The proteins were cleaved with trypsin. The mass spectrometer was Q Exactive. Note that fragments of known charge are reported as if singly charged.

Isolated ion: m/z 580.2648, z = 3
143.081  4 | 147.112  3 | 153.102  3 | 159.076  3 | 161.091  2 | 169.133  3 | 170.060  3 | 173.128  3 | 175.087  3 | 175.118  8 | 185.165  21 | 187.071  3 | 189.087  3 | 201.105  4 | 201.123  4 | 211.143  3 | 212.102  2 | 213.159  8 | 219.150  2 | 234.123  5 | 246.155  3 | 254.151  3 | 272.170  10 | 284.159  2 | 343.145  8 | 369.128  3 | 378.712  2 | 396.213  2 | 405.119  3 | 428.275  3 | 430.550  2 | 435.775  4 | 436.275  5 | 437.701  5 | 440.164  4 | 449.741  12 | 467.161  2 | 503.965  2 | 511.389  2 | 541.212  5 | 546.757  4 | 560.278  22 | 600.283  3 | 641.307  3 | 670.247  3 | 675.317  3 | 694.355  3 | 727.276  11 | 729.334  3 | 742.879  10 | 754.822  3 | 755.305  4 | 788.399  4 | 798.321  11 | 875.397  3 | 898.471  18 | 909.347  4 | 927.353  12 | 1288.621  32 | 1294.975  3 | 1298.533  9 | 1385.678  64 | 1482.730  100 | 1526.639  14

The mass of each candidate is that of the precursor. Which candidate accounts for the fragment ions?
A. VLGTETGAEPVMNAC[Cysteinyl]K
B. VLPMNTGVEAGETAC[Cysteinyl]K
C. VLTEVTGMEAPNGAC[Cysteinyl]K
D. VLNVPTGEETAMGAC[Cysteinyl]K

B - VLPMNTGVEAGETAC[Cysteinyl]K. For the b and y ions, the match counts are 5 for A, 11 for B, 5 for C and 5 for D.

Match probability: 0.90
Peak annotations: 147.112: y1, 185.165: a2, 213.159: b2, 343.145: int. PMN, 369.128: y2, 440.164: y3, 541.212: y4, 600.283: int. PMNTGV, 670.247: y5, 727.276: y6, 754.822: y14-H2O++, 755.305: y14-NH3++, 798.321: y7, 909.347: y8-H2O, 927.353: y8, 1298.533: y12, 1526.639: y14